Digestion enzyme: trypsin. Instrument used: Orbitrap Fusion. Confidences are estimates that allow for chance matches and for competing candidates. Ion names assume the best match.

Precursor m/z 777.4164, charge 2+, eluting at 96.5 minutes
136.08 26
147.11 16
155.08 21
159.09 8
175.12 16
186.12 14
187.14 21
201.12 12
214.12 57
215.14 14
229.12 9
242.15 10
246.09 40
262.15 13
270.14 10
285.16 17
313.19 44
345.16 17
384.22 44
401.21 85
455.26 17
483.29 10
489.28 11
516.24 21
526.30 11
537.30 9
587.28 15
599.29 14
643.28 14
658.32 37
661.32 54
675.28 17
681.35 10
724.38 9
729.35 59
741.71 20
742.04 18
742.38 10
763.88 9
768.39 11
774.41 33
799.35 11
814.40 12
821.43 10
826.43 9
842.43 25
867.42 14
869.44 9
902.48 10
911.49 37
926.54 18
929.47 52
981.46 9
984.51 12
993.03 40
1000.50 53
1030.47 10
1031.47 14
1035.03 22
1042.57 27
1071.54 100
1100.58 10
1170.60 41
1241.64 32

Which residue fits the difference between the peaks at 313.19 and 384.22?
A difference of 71.03 is observed; it matches alanine (A), residue mass 71.04.

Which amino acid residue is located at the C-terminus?
Arginine, R.

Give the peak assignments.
[(175.12, "y1"), (401.21, "y3"), (516.24, "y4"), (587.28, "y5"), (658.32, "y6"), (729.35, "y7"), (842.43, "y8"), (929.47, "y9"), (1000.50, "y10"), (1071.54, "y11"), (1170.60, "y12"), (1241.64, "y13"), (214.12, "b2"), (313.19, "b3"), (384.22, "b4"), (483.29, "b5"), (537.30, "b6-NH3"), (186.12, "a2"), (201.12, "int. SL"), (242.15, "int. AVA"), (285.16, "int. NVA")]

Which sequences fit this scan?
VNVAVAASLAAADPER 99%

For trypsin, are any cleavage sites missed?
No, none.